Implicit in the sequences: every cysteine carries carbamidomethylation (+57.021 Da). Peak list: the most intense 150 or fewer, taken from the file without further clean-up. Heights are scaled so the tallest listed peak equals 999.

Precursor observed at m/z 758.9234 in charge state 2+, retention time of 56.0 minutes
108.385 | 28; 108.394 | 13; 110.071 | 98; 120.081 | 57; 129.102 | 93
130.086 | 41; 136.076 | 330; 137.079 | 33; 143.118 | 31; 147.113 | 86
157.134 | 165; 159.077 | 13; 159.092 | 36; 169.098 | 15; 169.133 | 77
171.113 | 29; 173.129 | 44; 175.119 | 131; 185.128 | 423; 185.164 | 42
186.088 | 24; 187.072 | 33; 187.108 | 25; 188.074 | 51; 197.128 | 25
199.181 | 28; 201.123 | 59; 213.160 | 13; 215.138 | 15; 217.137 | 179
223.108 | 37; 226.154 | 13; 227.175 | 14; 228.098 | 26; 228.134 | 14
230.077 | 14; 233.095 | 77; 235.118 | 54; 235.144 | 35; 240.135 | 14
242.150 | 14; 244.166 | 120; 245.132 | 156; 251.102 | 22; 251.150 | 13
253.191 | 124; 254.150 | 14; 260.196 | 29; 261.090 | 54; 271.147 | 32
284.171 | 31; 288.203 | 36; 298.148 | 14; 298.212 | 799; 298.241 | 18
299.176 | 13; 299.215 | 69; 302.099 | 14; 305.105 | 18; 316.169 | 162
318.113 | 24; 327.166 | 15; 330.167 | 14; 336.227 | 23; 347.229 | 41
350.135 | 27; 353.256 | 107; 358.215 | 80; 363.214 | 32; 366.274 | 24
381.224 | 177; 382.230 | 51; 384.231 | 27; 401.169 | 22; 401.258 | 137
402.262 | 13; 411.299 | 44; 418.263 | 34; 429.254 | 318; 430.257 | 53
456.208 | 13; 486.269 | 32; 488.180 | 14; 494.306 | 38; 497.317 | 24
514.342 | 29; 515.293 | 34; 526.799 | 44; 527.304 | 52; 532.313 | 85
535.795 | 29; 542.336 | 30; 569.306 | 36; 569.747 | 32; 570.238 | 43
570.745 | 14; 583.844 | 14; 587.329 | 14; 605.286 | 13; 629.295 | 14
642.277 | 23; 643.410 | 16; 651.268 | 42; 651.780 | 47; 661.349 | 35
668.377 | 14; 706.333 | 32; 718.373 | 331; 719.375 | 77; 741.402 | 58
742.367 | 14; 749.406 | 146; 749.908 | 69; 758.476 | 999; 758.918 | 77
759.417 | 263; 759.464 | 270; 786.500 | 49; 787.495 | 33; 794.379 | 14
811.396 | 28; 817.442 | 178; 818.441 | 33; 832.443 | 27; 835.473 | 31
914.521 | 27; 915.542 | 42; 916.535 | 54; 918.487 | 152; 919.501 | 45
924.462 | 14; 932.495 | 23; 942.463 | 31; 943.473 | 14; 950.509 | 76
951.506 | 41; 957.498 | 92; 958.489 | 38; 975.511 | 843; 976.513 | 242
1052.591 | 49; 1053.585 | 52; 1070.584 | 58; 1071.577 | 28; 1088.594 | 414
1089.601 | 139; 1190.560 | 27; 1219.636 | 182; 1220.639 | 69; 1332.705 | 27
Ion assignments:
147.113: y1 +K
260.196: y2 +L
347.229: y3 +S
418.263: y4 +A
532.313: y5 +N
661.349: y6 +E
718.373: y7 +G
817.442: y8 +V
918.487: y9 +T
975.511: y10 +G
1088.594: y11 +I
1219.636: y12 +M
185.128: b2 +LA
298.212: b3 +L
429.254: b4 +M
542.336: b5 +I
129.102: y1-18
130.086: y1-17
957.498: y10-18
958.489: y10-17
1070.584: y11-18
535.795: y11-18(2+)
157.134: a2
401.258: a4
514.342: a5
143.118: int(IG-28)
159.077: int(GT)
171.113: int(IG)
173.129: int(TV-28)
186.088: int(NA)
187.072: int(GE)
201.123: int(TV)
217.137: int(LM-28)
245.132: int(LM)
316.169: int(ALM)
358.215: int(LMI)
299.215: b3 isotope
402.262: a4 isotope
430.257: b4 isotope
719.375: y7 isotope
818.441: y8 isotope
976.513: y10 isotope
1089.601: y11 isotope
1220.639: y12 isotope
First choice: LALMIGTVGENASLK
Estimated probability: 99%
Chemical formula: C66H117N17O21S
Calculated monoisotopic mass: 1515.8331 Da
Mass error: -0.5 ppm
Matched intensity: 52%
Bond coverage: 13 of 14
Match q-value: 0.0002
From protein: Translation elongation factor EFTs/EF1B dimerisation domain-containing protein (PSYICH_LOCUS3567, A0A9P0CK33)
Protein positions: 180-194

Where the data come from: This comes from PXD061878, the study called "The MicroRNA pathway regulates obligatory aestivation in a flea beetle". organism=Psylliodes chrysocephalus. Sample details: material: whole body, adult females (pool of 4). Digestion of the proteins employed trypsin. The instrument was Q Exactive, and the fragmentation method was HCD.